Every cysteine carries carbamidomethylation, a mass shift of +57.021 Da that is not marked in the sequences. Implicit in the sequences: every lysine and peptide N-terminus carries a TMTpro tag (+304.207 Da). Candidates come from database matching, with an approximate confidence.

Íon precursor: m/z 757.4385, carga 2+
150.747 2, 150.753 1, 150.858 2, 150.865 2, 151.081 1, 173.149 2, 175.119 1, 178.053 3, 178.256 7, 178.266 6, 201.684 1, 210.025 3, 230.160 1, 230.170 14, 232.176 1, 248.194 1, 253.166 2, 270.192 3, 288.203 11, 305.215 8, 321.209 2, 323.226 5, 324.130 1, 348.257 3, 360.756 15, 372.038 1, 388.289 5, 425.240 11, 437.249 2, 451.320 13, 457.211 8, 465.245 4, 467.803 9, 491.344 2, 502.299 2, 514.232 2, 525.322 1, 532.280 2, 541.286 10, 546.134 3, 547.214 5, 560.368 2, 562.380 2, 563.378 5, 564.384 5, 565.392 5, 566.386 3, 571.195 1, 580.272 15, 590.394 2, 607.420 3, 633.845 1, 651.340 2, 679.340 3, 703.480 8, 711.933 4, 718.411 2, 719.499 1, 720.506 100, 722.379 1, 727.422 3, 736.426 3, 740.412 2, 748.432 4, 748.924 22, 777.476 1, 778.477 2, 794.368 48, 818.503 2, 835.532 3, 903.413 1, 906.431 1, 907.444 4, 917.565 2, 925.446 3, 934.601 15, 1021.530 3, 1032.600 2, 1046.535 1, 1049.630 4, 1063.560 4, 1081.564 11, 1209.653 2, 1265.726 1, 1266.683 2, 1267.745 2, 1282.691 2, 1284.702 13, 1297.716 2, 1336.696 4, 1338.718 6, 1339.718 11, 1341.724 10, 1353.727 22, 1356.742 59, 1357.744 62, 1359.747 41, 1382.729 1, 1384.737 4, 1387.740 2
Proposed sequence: CDVDIRK
Est. probability: 0.99
Modified residues: only the fixed ones | Monoisotopic mass: 1512.8579 Da | Bond coverage: 6 of 6 | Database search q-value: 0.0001 | Neutral mass: 1512.862 Da | Order not shown by the fragments: none
Assignments: 720.506: y3; 794.368: b4; 748.924: p-NH3²⁺; 580.272: b2; 934.601: y5; 451.320: y1; 467.803: y5²⁺; 703.480: y3-NH3; 305.215: cleaved tag; 1063.560: b6; 465.245: b1; 907.444: b5; 1049.630: y6; 748.432: p-H2O²⁺; 679.340: b3; 607.420: y2; 835.532: y4; 532.280: b6²⁺; 590.394: y2-NH3; 437.249: a1; 1032.600: y6-NH3; 651.340: a3; 818.503: y4-NH3; 1046.535: b6-NH3; 525.322: y6²⁺

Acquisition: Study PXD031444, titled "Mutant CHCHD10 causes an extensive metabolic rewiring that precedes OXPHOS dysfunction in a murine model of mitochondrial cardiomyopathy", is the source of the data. Species sampled: Mus musculus. The sample: material: heart. The digestion used trypsin. Which instrument and fragmentation? Orbitrap Fusion Lumos and HCD.